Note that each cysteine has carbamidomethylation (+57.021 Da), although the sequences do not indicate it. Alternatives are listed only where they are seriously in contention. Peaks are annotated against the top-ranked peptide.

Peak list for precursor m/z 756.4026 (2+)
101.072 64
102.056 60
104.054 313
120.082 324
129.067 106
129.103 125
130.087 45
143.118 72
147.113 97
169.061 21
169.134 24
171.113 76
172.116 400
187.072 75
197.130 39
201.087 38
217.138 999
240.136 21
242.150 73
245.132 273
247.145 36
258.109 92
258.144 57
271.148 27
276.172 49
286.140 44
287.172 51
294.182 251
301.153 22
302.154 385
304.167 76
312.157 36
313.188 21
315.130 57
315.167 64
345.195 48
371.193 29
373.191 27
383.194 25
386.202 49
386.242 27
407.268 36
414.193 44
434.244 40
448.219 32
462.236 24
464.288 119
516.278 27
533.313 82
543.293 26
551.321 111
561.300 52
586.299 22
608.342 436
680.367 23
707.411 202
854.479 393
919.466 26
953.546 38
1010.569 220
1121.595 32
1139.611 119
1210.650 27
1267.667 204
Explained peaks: 147.113 y1 +K | 294.182 y2 +F | 407.268 y3 +I | 464.288 y4 +G | 551.321 y5 +S | 608.342 y6 +G | 707.411 y7 +V | 854.479 y8 +F | 953.546 y9 +V | 1010.569 y10 +G | 1139.611 y11 +E | 1210.650 y12 +A | 1267.667 y13 +G | 245.132 b2 +ML | 302.154 b3 +G | 373.191 b4 +A | 129.103 y1-H2O | 130.087 y1-NH3 | 276.172 y2-H2O | 533.313 y5-H2O | 1121.595 y11-H2O | 561.300 y11-H2O++ | 217.138 a2 | 345.195 a4 | 101.072 internal-GA-CO | 129.067 internal-GA | 143.118 internal-LG-CO | 169.061 internal-EG-H2O | 171.113 internal-LG | 187.072 internal-EG | 201.087 internal-AE | 240.136 internal-SGI-H2O | 242.150 internal-LGA | 247.145 internal-VF | 258.109 internal-GAE | 258.144 internal-SGI | 286.140 internal-EGV | 301.153 internal-VGSG | 304.167 internal-GVF | 315.130 internal-GAEG | 315.167 internal-GSGI | 371.193 internal-LGAE | 102.056 immonium E | 104.054 immonium M | 120.082 immonium F
Proposed sequence: MLGAEGVFVGSGIFK, probability 99%
Elemental formula: C70H110N16O19S
Monoisotopic mass: 1510.7854 Da
Share of listed intensity explained: 86%
Backbone bonds with an ion: 13 of 14
Source protein: Pyridoxal 5'-phosphate synthase subunit PdxS (pdxS, A0A0B7GZH6)

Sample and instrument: Experimental condition: material: cell pellet. The proteins underwent trypsin digestion. The mass spectrometer was Q Exactive.